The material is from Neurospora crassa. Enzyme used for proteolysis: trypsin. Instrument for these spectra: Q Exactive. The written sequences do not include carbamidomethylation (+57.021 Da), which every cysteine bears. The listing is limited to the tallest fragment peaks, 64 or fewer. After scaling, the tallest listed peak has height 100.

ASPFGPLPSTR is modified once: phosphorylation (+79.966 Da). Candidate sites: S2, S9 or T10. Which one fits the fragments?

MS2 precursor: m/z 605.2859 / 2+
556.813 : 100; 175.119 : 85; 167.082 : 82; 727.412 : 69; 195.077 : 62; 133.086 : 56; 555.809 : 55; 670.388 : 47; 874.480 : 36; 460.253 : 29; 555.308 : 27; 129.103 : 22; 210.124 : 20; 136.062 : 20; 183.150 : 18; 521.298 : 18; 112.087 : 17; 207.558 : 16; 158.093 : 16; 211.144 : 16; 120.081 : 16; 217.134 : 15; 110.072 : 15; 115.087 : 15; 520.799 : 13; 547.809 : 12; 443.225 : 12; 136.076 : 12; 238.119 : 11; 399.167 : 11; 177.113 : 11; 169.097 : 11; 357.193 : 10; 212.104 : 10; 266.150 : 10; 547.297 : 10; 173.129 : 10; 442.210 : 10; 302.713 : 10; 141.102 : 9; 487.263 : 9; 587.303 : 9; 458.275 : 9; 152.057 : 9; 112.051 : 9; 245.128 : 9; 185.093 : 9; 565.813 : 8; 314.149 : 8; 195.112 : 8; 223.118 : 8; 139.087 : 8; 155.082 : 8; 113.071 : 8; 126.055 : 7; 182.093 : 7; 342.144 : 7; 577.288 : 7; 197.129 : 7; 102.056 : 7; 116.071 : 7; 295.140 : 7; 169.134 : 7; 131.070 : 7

Fits S2, not S9: y(6) at 670.388, y(7) at 727.412 and y(8) at 874.480. The modification must be on S2, not on T10, to fit y(6) at 670.388, y(7) at 727.412 and y(8) at 874.480. The answer is S2, corresponding to AS[+79.9663]PFGPLPSTR.

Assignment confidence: high, 99%
Matched peaks: 112.087 immonium R-NH3, 120.081 immonium F, 158.093 y(1)-NH3, 175.119 y(1), 238.119 b(3)-H3PO4, 442.210 b(5)-H3PO4, 443.225 y(4)-NH3, 460.253 y(4), 670.388 y(6), 727.412 y(7), 874.480 y(8)